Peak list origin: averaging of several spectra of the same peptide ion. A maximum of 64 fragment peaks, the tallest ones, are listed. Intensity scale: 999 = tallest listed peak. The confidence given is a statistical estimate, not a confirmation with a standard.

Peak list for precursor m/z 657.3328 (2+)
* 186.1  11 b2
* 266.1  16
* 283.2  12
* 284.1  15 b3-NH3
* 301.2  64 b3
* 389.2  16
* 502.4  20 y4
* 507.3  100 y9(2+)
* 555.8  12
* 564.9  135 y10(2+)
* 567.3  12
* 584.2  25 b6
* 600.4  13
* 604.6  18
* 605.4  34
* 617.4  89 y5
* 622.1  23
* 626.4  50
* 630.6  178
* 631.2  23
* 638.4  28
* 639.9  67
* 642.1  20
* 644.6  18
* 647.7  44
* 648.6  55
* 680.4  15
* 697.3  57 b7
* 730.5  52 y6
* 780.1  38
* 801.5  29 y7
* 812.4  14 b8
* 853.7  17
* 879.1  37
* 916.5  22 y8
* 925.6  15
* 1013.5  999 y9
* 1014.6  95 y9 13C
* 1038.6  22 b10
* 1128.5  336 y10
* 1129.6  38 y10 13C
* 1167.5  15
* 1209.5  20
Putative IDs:
  NADPDAIDLLEK: near certain, 99%
Mods: none; Chemical formula: C56H92N14O22; Intensity explained: 73%

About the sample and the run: The sample was obtained from Schizosaccharomyces pombe. Fragmentation was done with CID. Fragment m/z values are accurate only to about 0.5.